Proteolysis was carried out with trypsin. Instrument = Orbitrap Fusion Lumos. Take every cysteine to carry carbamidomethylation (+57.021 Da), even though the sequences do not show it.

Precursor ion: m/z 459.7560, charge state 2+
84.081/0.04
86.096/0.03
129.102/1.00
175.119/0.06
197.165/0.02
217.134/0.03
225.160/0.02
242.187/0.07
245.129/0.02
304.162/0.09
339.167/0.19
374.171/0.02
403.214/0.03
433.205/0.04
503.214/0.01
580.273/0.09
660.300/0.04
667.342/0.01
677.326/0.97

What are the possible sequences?
  LKPFEER	confident, 99%

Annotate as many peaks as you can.
imm. K-NH3 (84.081); imm. L/I (86.096); y1+ (175.119); internal PF-CO (217.134); b2-NH3+ (225.160); b2+ (242.187); internal PF (245.129); y2+ (304.162); y5++ (339.167); internal PFE (374.171); y6++ (403.214); y3+ (433.205); internal PFEE (503.214); y4+ (580.273); y5-NH3+ (660.300); y5+ (677.326)